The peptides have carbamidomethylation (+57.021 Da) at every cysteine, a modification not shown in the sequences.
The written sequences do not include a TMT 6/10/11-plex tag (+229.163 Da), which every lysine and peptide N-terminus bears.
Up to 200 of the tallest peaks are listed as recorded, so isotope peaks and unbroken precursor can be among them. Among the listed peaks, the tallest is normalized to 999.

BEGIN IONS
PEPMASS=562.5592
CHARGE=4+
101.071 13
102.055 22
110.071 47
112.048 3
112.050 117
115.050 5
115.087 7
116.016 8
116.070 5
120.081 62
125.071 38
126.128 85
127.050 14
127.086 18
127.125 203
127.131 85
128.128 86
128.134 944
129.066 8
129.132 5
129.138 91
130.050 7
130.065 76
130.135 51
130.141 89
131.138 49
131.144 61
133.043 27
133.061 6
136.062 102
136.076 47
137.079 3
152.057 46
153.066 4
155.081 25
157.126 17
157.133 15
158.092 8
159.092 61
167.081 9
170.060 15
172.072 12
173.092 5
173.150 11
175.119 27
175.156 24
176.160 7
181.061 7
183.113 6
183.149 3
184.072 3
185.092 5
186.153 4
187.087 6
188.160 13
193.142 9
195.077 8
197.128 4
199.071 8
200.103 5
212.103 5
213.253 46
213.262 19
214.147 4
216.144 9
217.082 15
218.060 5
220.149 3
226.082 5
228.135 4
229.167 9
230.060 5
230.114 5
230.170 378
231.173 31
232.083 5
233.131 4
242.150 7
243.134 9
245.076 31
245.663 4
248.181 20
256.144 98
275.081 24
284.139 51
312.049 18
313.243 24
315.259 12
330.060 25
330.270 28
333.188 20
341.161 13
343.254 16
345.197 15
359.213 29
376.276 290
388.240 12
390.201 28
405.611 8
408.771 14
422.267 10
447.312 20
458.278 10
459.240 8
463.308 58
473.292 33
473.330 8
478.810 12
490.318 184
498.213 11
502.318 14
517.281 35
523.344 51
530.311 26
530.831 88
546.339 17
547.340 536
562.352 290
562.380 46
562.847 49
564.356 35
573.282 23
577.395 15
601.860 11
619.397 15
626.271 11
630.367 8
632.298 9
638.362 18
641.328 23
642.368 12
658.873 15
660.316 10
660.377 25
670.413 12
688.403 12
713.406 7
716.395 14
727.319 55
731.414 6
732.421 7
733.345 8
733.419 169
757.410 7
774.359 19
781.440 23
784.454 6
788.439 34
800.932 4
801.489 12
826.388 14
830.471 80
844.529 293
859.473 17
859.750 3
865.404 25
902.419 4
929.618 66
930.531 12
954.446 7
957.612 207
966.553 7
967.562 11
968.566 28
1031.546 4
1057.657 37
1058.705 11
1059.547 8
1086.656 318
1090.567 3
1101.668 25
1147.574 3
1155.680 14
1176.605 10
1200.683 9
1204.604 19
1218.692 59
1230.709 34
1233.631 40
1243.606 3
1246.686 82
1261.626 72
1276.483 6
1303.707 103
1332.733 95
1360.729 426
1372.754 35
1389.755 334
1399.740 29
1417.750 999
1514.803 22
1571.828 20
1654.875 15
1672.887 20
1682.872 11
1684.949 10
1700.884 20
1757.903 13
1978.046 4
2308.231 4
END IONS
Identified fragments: 101.071: GA-CO internal, 102.055: E immonium, 115.050: GG internal, 126.128: tag reporter, 127.086: GP-CO internal, 127.125: tag reporter, 127.131: tag reporter, 128.128: tag reporter, 128.134: tag reporter, 129.066: GA internal, 129.132: tag reporter, 129.138: tag reporter, 130.135: tag reporter, 130.141: tag reporter, 131.138: tag reporter, 131.144: tag reporter, 133.043: C(cam) immonium, 155.081: GP internal, 159.092: W immonium, 172.072: GN internal, 212.103: GGP internal, 218.060: CG internal, 230.170: cleaved tag, 231.173: cleaved tag iso1, 243.134: LE internal, 245.663: y2²⁺, 256.144: PW-CO internal, 275.081: CGG internal, 284.139: PW internal, 341.161: GPW internal, 359.213: b1, 376.276: y1, 388.240: a2, 473.292: y2-NH3, 490.318: y2, 530.311: y3-NH3, 547.340: y3, 716.395: y4-NH3, 733.419: y4, 830.471: y5, 844.529: b4, 929.618: a5, 957.612: b5, 1086.656: b6, 1218.692: a7, 1246.686: b7, 1303.707: b8, 1332.733: a9, 1360.729: b9, 1389.755: a10, 1399.740: b10-H2O, 1417.750: b10, 1514.803: b11, 1672.887: a12, 1682.872: b12-H2O, 1700.884: b12, 1757.903: b13
Sequence: EGAKLECGGGPWGNK (0.99)
Monoisotopic mass: 2246.2086 Da
Source protein: Aldehyde dehydrogenase 1A1 (ALDH1A1, P00352)
Position in protein: 364-378
Protein's organism: Homo sapiens

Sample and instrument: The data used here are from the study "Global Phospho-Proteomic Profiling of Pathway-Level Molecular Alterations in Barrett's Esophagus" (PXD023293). organism=Homo sapiens. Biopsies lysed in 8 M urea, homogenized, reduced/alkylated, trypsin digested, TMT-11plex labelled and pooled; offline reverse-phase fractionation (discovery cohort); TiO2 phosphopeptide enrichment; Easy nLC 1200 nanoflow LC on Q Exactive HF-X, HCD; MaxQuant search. Sample details: material: esophageal biopsy; multiplexed: Barrett's esophagus, paired adjacent normal and non-Barrett's control biopsies. Enzyme: trypsin. These spectra were measured on Q Exactive HF-X. Charge deconvolution was applied to those fragments whose charge was readable.